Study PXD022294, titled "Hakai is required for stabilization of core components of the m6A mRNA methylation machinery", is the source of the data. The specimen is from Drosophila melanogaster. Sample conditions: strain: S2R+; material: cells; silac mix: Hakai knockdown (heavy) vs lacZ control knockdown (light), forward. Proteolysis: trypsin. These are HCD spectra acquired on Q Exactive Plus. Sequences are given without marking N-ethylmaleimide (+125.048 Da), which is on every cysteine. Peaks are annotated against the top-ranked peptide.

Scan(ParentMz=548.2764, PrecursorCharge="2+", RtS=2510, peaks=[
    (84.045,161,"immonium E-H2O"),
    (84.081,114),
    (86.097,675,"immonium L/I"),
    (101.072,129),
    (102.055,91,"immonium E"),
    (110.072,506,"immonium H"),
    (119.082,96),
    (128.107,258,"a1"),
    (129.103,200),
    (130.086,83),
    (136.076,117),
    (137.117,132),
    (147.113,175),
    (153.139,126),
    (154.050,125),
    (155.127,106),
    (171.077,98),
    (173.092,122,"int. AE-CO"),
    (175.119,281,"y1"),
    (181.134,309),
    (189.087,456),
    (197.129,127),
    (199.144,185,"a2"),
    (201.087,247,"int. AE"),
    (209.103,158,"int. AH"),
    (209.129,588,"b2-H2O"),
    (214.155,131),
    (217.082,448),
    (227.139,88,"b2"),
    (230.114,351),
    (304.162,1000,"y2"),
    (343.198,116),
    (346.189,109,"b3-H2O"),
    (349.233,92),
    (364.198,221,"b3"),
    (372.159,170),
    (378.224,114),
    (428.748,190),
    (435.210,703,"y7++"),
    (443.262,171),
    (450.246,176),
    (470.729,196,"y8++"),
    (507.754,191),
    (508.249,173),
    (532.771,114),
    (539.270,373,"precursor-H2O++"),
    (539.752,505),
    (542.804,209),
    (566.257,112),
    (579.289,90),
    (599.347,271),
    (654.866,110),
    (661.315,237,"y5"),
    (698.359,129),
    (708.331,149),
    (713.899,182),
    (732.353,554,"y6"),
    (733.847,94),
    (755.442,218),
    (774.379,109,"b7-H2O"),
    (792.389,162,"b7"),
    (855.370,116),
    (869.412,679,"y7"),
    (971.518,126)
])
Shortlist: {"[Acetyl]-LAHAELDER": 0.55}